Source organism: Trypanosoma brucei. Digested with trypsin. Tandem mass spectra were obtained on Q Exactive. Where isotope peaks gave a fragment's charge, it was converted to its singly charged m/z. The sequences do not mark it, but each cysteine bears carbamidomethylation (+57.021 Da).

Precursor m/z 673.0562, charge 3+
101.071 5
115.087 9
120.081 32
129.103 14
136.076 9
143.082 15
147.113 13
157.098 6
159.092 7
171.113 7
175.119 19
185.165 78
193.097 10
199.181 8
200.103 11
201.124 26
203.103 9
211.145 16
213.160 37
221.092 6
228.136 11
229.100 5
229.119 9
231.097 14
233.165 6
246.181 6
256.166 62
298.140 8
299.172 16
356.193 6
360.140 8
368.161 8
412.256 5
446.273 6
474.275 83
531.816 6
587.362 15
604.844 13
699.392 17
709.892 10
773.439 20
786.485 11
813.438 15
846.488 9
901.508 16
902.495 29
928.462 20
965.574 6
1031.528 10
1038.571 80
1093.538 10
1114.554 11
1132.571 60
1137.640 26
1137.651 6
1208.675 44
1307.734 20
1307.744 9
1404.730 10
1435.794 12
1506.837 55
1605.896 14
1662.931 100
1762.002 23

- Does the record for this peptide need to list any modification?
  Negative.

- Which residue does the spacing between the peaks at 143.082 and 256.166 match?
  A difference of 113.084 is observed; it matches leucine or isoleucine (L/I), residue mass 113.084.

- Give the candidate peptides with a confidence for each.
  - AALVGVAQVAVHDQVLSALR 99%

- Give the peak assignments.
  1662.931  y16
1038.571  y9
185.165  int(LV-28)
256.166  b3
1506.837  y14
1208.675  y11
213.160  int(LV)
1137.640  y10
201.124  int(LS)
1762.002  y17
175.119  y1
299.172  int(VAQ)
901.508  y8
143.082  b2
129.103  int(VG-28)
1605.896  y15
604.844  y11^2+
1435.794  y13
200.103  int(AQ)
786.485  y7
228.136  int(QV)
709.892  y13-17^2+
1307.744  y12
115.087  a2
171.113  int(VA)
157.098  int(VG)
356.193  int(GVAQ)
446.273  y4
101.071  immonium Q
412.256  b5

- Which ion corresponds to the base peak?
  The ion y16 gives the peak at m/z 1662.931; it corresponds to the last 16 residues (GVAQVAVHDQVLSALR), charge 1+.